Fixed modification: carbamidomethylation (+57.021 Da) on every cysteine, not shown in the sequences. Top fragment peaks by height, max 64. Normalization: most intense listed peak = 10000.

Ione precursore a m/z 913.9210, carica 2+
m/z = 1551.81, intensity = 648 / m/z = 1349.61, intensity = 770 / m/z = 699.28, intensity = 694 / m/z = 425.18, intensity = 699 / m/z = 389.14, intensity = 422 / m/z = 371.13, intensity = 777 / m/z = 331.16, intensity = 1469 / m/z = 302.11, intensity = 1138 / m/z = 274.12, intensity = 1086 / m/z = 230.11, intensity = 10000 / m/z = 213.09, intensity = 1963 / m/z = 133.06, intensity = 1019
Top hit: DWSFYLLSHAEFTPN, 0.99
PTMs: none; Formula: C87H115N19O25; Calculated mass: 1825.8312 Da; Mass error: -2.0 ppm; Explained intensity: 97%; Bonds covered: 7 of 14; Termini: one end was not made by the enzyme; Stretches of unproven order: D1-W2, F4-Y5, L6-E11
Peak labels:
- 133.06: y1
- 213.09: y2-NH3
- 230.11: y2
- 274.12: a2
- 302.11: b2
- 331.16: y3
- 371.13: b3-H2O
- 389.14: b3
- 425.18: int(SHAE)
- 699.28: b5
- 1349.61: b11

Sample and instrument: The sample was obtained from Bos taurus. The study asks how infection with the parasite Theileria annulata changes the protein cargo of extracellular vesicles released by host cells. EV were isolated from a bovine lymphosarcoma cell line (BL20) and the same line infected in vitro with T. annulata (TBL20), with six biological replicates each, and compared by label-free proteomics. Sample conditions: strain: TBL20 (BL20 infected with Theileria annulata Hissar); material: extracellular vesicles from culture supernatant; treatment: Theileria annulata infection; time: 12 hours conditioning; medium: RPMI with 20% EV-depleted fetal calf serum; extract: ultracentrifugation EV pellet, tryptic digest. Digestion of the proteins employed trypsin. The mass spectrometer used for acquisition was Q Exactive.